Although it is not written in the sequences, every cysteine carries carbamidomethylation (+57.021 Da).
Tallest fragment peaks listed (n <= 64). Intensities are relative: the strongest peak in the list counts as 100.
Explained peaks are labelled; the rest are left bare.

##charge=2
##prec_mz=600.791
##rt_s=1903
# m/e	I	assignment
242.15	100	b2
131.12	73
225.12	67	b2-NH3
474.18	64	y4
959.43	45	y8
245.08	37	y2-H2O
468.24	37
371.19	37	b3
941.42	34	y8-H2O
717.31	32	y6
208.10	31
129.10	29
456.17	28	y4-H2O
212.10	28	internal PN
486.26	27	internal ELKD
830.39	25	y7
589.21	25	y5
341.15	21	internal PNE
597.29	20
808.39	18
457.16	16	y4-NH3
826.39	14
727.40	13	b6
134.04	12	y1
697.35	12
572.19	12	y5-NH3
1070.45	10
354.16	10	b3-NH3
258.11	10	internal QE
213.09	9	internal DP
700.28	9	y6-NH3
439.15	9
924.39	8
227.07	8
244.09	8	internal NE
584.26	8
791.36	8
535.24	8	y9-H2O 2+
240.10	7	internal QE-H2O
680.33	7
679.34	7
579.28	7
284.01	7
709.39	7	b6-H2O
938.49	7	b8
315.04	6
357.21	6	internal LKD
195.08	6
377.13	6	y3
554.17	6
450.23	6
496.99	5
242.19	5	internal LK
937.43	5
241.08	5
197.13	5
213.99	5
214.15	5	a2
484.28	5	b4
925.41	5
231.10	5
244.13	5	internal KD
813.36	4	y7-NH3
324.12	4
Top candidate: LQELKDPNED (confidence 99%)
Modified residues: none
Chemical formula: C50H81N13O21
Calculated monoisotopic mass: 1199.5670 Da
Share of listed intensity explained: 66%
Bonds covered: 8 of 9
Organism: Homo sapiens

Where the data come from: The material is from Homo sapiens. The fragments were produced by HCD.